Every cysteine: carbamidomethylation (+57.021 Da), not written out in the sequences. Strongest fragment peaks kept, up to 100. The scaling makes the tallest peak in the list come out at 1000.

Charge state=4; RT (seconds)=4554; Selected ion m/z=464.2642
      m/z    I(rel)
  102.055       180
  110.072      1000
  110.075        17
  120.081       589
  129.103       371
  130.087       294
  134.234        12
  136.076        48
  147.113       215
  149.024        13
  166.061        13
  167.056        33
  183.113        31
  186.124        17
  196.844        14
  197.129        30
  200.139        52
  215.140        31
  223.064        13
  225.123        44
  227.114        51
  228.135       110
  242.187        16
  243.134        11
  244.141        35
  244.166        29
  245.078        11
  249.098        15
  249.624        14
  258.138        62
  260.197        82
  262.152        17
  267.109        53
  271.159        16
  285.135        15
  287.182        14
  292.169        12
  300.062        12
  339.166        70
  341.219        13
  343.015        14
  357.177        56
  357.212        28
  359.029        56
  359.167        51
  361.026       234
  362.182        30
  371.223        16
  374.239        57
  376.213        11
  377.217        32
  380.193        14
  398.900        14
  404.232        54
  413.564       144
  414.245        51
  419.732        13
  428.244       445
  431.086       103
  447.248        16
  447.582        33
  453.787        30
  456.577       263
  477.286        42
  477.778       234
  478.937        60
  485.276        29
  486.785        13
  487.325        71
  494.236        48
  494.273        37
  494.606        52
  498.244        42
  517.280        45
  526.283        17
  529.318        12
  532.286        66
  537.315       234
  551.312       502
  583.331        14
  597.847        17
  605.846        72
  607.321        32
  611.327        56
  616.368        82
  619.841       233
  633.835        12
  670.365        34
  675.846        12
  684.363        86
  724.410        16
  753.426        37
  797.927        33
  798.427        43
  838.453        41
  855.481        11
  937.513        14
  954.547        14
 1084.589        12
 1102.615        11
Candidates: {"SRDRILNVFHELNLK": "very high, 99%"}
Elemental formula: C82H136N26O23 | Theoretical neutral mass: 1853.0272 Da | Precursor error: +0.3 ppm | Bond coverage: 12 of 14 | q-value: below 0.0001
Annotated peaks: 102.055 (immonium E) | 110.072 (immonium H) | 120.081 (immonium F) | 129.103 (y_1-H2O) | 130.087 (y_1-NH3) | 147.113 (y_1) | 200.139 (internal LN-CO) | 215.140 (internal EL-CO) | 225.123 (internal EL-H2O) | 227.114 (b_2-NH3) | 228.135 (internal LN) | 242.187 (y_2-H2O) | 243.134 (internal EL) | 244.141 (b_2) | 244.166 (y_4^2) | 249.098 (internal HE-H2O) | 249.624 (b_4-NH3^2) | 258.138 (b_4^2) | 260.197 (y_2) | 267.109 (internal HE) | 285.135 (internal FH) | 339.166 (internal ELN-H2O) | 341.219 (internal ILN) | 357.177 (internal ELN) | 357.212 (y_3-NH3) | 359.167 (b_3) | 362.182 (internal HEL-H2O) | 371.223 (b_6^2) | 374.239 (y_3) | 377.217 (y_6^2) | 380.193 (internal HEL) | 413.564 (b_10^3) | 419.732 (b_7-NH3^2) | 428.244 (b_7^2) | 456.577 (b_11^3) | 477.778 (b_8^2) | 487.325 (y_4) | 494.236 (internal HELN) | 494.273 (b_12^3) | 494.606 (b_12^3 isotope) | 498.244 (b_4-NH3) | 532.286 (b_13^3) | 551.312 (b_9^2) | 611.327 (b_5-NH3) | 616.368 (y_5) | 619.841 (b_10^2) | 675.846 (b_11-NH3^2) | 684.363 (b_11^2) | 724.410 (b_6-NH3) | 753.426 (y_6) | 797.927 (b_13^2) | 798.427 (b_13^2 isotope) | 838.453 (b_7-NH3) | 855.481 (b_7) | 954.547 (b_8) | 1084.589 (b_9-NH3)

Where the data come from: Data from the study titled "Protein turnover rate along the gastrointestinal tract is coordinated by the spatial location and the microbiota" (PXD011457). The sample originates from Mus musculus. Experimental condition: fraction: SAX fraction pH 3. Digestion was done with trypsin. Precursors were fragmented using HCD.